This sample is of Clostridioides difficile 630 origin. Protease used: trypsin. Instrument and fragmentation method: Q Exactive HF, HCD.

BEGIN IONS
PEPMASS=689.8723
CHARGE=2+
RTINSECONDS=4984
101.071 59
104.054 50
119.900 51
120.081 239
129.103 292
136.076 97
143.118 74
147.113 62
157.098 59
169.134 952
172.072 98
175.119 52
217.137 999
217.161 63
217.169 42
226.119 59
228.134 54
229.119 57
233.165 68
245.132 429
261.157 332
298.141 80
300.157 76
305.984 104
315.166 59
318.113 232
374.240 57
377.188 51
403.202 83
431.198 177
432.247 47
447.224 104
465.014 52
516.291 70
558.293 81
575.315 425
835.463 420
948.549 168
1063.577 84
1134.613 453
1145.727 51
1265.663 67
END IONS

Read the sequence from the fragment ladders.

Neutral mass 1377.730 Da (precursor m/z 689.8723, 2+).

We read the y series from the C-terminus, starting from water plus a proton (19.018):
y1 147.113: +128.095 = K
y2 261.157: +114.044 = N
y3 374.240: +113.083 = L/I
y5 575.315: +201.075 = possibly N + S
y7 835.463: +260.148 = possibly F + L/I
y8 948.549: +113.086 = L/I
y9 1063.577: +115.028 = D
y10 1134.613: +71.036 = A
y11 1265.663: +131.050 = M
From the end of the y ladder to the whole peptide (MH+): 113.07 = L/I

b series, read from the N-terminus, beginning at a proton (1.007):
b2 245.132: +244.125 = possibly F + P, or L/I + M
b? 431.198: +186.066 = possibly W, or A + D, or E + G

Combined: LMADL<260.148><201.075>LNK. These steps give only the mass of each gap. Mass does not tell L from I, so L stands for either.

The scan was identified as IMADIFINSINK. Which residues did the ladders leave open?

FI weighs 260.152, for the gap of 260.148.
NS weighs 201.075, for the gap of 201.075.
Total: 1377.733 Da calculated, 1377.730 Da from the precursor.

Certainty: 99%
Fragment assignments:
| m/z | ion |
|---|---|
| 104.054 | imm(M) |
| 120.081 | imm(F) |
| 129.103 | y1-H2O+ |
| 147.113 | y1+ |
| 217.137 | a2+ |
| 228.134 | IN internal |
| 229.119 | DI internal |
| 245.132 | b2+ |
| 261.157 | y2+ |
| 300.157 | ADI internal |
| 315.166 | INS internal |
| 318.113 | MAD internal |
| 374.240 | y3+ |
| 403.202 | a4+ |
| 431.198 | b4+ |
| 447.224 | ADIF internal |
| 558.293 | y5-NH3+ |
| 575.315 | y5+ |
| 835.463 | y7+ |
| 948.549 | y8+ |
| 1063.577 | y9+ |
| 1134.613 | y10+ |
| 1265.663 | y11+ |